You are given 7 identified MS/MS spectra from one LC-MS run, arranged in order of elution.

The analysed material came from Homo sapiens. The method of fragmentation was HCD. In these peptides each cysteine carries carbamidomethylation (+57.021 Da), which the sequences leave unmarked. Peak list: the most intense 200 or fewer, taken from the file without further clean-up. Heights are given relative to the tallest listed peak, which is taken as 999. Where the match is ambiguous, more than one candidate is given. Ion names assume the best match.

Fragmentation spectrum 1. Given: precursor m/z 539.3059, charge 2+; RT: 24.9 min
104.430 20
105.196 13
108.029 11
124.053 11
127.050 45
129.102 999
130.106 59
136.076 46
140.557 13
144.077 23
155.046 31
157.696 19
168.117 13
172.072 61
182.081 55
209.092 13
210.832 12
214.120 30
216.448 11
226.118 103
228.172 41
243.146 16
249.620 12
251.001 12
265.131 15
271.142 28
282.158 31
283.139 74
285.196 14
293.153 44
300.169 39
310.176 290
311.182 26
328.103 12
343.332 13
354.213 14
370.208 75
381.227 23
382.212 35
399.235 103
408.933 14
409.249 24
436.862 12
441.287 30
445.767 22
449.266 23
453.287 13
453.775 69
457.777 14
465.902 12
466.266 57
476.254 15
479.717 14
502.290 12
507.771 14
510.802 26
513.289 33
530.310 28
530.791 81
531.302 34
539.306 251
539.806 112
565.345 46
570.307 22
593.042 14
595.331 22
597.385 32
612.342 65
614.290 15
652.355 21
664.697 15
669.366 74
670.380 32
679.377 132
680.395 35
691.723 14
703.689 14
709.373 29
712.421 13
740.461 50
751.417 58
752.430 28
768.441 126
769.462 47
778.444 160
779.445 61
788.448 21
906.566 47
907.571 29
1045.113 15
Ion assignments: 136.08 immonium Y; 144.08 a2+; 155.05 b2-NH3+; 172.07 b2+; 182.08 y1+; 214.12 internal VN; 228.17 internal KV; 243.15 internal NK; 271.14 internal NVG; 282.16 b3-H2O+; 283.14 b3-NH3+; 293.15 y2-NH3+; 300.17 b3+; 310.18 y2+; 311.18 y2+ isotope; 370.21 internal VNVG; 381.23 b4-H2O+; 382.21 b4-NH3+; 399.24 b4+; 409.25 y3+; 453.78 y8++; 466.27 y4+; 502.29 y9-NH3++; 510.80 y9++; 530.31 p-H2O++; 530.79 p-NH3++; 539.31 p++; 539.81 p++ isotope; 565.35 y5+; 595.33 b6-NH3+; 612.34 b6+; 669.37 b7+; 679.38 y6+; 751.42 b8-NH3+; 768.44 b8+; 778.44 y7+; 779.45 y7+ isotope
First choice: GNKVNVGVKY
Confidence: 0.99

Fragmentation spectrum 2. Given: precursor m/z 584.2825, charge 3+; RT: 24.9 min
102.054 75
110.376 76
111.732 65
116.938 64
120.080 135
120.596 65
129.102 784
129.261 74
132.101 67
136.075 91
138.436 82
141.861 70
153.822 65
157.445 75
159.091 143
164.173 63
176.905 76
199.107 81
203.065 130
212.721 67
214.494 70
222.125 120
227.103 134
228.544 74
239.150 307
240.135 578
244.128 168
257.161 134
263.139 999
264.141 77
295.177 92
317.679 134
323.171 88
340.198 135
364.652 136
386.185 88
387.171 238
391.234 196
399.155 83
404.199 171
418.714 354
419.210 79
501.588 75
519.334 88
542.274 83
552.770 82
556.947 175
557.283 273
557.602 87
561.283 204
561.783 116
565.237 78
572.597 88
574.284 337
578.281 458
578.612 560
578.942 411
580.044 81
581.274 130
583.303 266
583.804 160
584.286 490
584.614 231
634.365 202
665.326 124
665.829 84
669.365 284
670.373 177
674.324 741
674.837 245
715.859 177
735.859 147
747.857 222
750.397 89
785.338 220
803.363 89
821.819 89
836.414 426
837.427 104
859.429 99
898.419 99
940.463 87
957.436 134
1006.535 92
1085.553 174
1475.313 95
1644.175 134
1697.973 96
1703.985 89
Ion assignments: 102.05 immonium E; 120.08 b2-H2O++; 199.11 internal PE-CO; 227.10 internal PE; 239.15 b2-H2O+; 240.14 b2-NH3+; 244.13 internal DK; 257.16 b2+; 263.14 y2+; 264.14 y2+ isotope; 317.68 y5++; 340.20 b3-CH4SO+; 364.65 b6-NH3++; 386.19 b3-H2O+; 387.17 b3-NH3+; 391.23 y3+; 399.16 internal PEDG; 404.20 b3+; 418.71 y7++; 519.33 y4+; 552.77 y10-NH3++; 561.28 y10++; 561.78 y10++ isotope; 578.28 p-H2O+++; 578.61 p-NH3+++; 578.94 p-NH3+++ isotope; 584.29 p+++; 634.37 y5+; 665.33 y12-H2O++; 665.83 y12-H2O++ isotope; 674.32 y12++; 735.86 b13-H2O++; 747.86 y13++; 803.36 y14-NH3++; 836.41 y7+; 898.42 b8-NH3+; 1006.54 y9+
First choice: QKM[Oxidation]PEDGLSDDKKPF
Confidence: 0.99

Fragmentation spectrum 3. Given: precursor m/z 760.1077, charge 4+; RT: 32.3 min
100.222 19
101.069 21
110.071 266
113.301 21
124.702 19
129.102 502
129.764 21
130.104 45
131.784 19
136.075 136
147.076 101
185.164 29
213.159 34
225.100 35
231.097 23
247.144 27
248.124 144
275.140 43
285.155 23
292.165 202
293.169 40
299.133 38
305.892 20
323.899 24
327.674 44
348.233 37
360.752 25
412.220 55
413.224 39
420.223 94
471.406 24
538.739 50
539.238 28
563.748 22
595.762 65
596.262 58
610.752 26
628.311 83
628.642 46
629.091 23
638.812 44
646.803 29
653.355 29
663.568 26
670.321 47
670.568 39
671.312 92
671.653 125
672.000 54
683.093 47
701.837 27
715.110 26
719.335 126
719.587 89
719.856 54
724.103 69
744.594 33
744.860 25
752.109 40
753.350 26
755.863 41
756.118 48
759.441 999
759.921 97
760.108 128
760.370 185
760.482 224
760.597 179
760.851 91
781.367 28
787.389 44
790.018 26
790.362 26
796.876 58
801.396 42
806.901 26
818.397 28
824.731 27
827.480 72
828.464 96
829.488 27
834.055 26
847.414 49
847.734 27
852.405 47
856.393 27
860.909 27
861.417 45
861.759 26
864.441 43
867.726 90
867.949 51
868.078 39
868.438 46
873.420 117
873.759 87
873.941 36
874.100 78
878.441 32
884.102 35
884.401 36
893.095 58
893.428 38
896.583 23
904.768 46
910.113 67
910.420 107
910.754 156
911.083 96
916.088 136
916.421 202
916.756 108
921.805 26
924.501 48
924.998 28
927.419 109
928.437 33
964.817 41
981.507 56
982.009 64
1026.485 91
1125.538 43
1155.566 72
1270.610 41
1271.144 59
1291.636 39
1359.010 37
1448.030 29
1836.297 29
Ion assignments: 110.07 immonium H; 136.08 immonium Y; 147.08 y1+; 231.10 y2-NH3+; 248.12 y2+; 275.14 b4++; 292.17 b2+; 293.17 b2+ isotope; 420.22 b3+; 538.74 b9++; 539.24 b9++ isotope; 595.76 b10++; 596.26 b10++ isotope; 628.31 b16+++; 628.64 b16+++ isotope; 646.80 y11++; 671.31 b17+++; 671.65 b17+++ isotope; 701.84 b12++; 755.86 p-NH3++++; 756.12 p-NH3++++ isotope; 760.11 p++++; 801.40 y21+++; 818.40 y14++; 856.39 y7+; 873.42 b15++; 893.10 b23+++; 893.43 b23+++ isotope; 916.09 y24+++; 916.42 y24+++ isotope; 916.76 y24+++ 2nd isotope; 927.42 y8+; 1026.49 y9+; 1155.57 b20++; 1270.61 b22++
First choice: YKQESSESHNIVITEHEVAQDDHLTQ
Confidence: 0.99

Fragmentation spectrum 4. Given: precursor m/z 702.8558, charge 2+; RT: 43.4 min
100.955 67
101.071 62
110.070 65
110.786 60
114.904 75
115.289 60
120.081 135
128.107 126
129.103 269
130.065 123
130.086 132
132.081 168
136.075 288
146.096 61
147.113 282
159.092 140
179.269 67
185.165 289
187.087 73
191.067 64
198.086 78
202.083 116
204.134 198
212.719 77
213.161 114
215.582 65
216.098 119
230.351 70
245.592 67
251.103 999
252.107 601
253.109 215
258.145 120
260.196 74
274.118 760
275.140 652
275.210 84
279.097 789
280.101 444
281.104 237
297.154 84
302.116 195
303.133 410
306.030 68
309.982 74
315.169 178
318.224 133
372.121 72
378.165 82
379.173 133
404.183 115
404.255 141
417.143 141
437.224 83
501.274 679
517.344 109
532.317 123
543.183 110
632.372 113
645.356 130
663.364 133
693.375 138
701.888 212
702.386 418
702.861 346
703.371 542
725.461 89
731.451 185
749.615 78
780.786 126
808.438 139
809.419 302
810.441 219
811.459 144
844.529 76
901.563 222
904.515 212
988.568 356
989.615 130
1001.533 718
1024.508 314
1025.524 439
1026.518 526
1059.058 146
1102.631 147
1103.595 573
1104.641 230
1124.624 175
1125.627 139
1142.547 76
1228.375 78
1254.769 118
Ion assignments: 129.10 y1-H2O+; 130.09 y1-NH3+; 147.11 y1+; 159.09 immonium W; 274.12 a2+; 275.21 y2+; 302.12 b2+; 404.26 y3+; 417.14 b3+; 517.34 y4+; 543.18 b5-H2O+; 632.37 y5+; 645.36 y11++; 702.86 p++; 844.53 y7+; 988.57 y9+; 1103.60 y10+
First choice: DWDSGLVDIEKK
Confidence: 0.99

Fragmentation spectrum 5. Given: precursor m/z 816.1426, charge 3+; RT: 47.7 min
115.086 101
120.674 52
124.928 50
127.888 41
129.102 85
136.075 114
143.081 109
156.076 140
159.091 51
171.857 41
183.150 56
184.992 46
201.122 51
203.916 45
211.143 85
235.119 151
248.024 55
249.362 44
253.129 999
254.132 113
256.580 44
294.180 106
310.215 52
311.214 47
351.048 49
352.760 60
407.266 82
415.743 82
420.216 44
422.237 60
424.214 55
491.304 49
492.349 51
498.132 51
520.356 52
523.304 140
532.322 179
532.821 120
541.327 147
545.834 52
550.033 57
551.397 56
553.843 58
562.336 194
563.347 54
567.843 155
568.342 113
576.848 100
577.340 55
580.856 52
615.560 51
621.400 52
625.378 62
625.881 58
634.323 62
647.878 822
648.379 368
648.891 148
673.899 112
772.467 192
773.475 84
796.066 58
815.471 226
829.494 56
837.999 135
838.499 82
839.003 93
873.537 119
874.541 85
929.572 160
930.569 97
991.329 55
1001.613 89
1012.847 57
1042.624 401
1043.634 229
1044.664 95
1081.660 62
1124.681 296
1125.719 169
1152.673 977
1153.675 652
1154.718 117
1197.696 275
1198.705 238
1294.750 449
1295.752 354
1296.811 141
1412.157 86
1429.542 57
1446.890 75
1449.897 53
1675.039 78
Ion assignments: 156.08 y1+; 183.15 internal PI-CO; 201.12 internal IS; 211.14 internal PI; 235.12 y2-H2O+; 253.13 y2+; 254.13 y2+ isotope; 294.18 internal PPV; 310.22 internal LPV; 407.27 internal PLPV; 422.24 internal PPVQ; 532.32 b10-H2O++; 532.82 b10-H2O++ isotope; 541.33 b10++; 562.34 y5+; 567.84 b11-H2O++; 568.34 b11-H2O++ isotope; 576.85 b11++; 625.38 b12++; 625.88 b12++ isotope; 647.88 y12++; 648.38 y12++ isotope; 673.90 b13++; 772.47 y7+; 773.48 y7+ isotope; 1124.68 a11+; 1152.67 b11+; 1153.68 b11+ isotope; 1197.70 y11+; 1198.71 y11+ isotope; 1294.75 y12+; 1295.75 y12+ isotope
First choice: SKRPIPISTTAPPVQTPLPVIPH
Confidence: 0.90

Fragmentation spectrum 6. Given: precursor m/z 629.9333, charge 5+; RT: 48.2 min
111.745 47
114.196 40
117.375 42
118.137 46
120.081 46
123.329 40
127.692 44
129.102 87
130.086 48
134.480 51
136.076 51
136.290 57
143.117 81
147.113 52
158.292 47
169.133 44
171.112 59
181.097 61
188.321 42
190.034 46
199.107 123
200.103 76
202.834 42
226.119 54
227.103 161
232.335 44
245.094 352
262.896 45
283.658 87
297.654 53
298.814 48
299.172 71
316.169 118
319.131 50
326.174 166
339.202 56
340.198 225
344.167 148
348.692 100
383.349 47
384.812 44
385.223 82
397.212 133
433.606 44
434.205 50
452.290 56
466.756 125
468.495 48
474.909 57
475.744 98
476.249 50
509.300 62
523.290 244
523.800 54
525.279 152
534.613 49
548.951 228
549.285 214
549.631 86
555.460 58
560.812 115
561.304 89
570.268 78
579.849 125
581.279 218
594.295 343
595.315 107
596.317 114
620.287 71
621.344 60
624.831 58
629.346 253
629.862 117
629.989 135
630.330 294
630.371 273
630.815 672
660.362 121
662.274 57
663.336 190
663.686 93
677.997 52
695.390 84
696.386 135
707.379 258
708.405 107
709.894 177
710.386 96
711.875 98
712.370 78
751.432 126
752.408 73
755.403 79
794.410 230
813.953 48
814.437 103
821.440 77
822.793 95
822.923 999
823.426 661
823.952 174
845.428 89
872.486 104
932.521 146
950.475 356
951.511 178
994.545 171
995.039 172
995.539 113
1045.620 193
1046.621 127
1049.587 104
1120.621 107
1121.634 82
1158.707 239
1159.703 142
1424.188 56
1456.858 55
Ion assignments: 129.10 y1-H2O+; 130.09 y1-NH3+; 147.11 y1+; 226.12 internal PAG; 297.65 b5++; 299.17 internal VAQ; 339.20 internal QLP; 385.22 y3+; 466.76 b9++; 475.74 y9++; 476.25 y9++ isotope; 523.29 b10++; 525.28 y10++; 548.95 y16+++; 549.29 y16+++ isotope; 594.30 b5+; 624.83 y12++; 663.34 y19+++; 707.38 b6+; 822.92 y16++; 823.43 y16++ isotope; 950.48 y9+
First choice: LSHQQLPAGILPM[Oxidation]VPEVAQAVGVSQGHHTK
Confidence: 0.90

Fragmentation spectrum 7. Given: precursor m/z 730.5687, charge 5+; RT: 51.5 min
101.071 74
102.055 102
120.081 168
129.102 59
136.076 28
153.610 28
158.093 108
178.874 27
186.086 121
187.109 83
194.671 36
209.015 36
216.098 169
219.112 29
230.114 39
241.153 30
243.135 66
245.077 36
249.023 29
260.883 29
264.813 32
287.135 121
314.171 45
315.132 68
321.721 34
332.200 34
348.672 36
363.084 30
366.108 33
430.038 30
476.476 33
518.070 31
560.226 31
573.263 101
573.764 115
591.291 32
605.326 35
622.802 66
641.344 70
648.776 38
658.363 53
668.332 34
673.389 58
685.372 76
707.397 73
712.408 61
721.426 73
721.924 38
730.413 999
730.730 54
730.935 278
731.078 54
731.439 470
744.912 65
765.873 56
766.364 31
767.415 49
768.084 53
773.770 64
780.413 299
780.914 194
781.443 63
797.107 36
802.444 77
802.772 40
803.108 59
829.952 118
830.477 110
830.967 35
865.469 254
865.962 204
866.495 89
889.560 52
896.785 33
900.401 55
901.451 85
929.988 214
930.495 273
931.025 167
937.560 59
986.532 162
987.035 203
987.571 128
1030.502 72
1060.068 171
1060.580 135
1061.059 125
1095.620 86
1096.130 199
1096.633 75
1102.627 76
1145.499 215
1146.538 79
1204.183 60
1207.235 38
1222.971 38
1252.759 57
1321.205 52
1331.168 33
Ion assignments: 101.07 immonium Q; 102.06 immonium E; 120.08 immonium F; 129.10 y1-H2O+; 136.08 immonium Y; 158.09 a2+; 186.09 b2+; 287.14 a3+; 314.17 internal LEA; 315.13 b3+; 332.20 internal AFL; 668.33 b6-NH3+; 780.41 y13++; 780.91 y13++ isotope; 829.95 y14++; 865.47 y15++; 929.99 y16++; 930.50 y16++ isotope; 986.53 y17++; 987.04 y17++ isotope; 1060.07 y18++; 1145.50 b10+
First choice: NAEKLESEEDVSQAFLEAVAEEKPHVKPYFSK
Confidence: 0.90